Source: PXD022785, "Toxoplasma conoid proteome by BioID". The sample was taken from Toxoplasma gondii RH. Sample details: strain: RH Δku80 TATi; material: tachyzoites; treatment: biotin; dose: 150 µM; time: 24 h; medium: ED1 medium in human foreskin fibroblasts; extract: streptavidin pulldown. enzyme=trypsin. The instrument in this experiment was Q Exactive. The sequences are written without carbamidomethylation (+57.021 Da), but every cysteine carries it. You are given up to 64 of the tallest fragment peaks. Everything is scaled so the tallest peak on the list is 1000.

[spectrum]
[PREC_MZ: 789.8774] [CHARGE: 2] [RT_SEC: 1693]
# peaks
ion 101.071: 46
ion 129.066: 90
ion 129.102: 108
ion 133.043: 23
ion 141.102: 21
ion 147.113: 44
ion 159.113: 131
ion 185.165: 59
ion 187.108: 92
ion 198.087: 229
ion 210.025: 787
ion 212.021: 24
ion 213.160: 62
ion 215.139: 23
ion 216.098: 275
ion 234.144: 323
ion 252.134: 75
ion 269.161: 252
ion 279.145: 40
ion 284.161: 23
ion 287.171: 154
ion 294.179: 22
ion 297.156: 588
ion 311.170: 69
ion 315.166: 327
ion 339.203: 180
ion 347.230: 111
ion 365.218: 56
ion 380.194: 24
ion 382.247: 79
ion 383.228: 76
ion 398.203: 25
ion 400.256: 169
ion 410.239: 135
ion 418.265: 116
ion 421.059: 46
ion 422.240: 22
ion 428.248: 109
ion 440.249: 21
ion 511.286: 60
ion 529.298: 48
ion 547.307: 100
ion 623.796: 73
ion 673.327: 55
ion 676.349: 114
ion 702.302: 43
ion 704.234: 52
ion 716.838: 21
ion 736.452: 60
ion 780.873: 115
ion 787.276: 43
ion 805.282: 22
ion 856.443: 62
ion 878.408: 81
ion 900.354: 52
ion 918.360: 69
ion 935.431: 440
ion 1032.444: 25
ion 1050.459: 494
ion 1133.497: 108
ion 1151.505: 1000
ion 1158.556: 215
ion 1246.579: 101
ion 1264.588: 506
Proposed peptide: GASVLTDGSDEEAISK
Probability correct: 99%
Modifications: none
Calculated monoisotopic mass: 1577.7421 Da
Precursor error: -1.1 ppm
Matched intensity: 72%
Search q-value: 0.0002
Observed mass: 1577.740 Da
Assigned peaks: a2 = 101.071, b2 = 129.066, y1-H2O = 129.102, y1 = 147.113, internal-SV-CO = 159.113, internal-VL-CO = 185.165, internal-SV = 187.108, b3-H2O = 198.087, internal-VL = 213.160, internal-LT = 215.139, b3 = 216.098, y2 = 234.144, a4 = 287.171, b4-H2O = 297.156, b4 = 315.166, y3 = 347.230, y4-H2O = 400.256, b5-H2O = 410.239, y4 = 418.265, b5 = 428.248, b6-H2O = 511.286, b6 = 529.298, y5 = 547.307, y12-H2O++ = 623.796, y13-H2O++ = 673.327, y6 = 676.349, y14-H2O++ = 716.838, prec-H2O++ = 780.873, y8 = 878.408, y9 = 935.431, b11 = 1032.444, y10 = 1050.459, y11-H2O = 1133.497, y11 = 1151.505, y12-H2O = 1246.579, y12 = 1264.588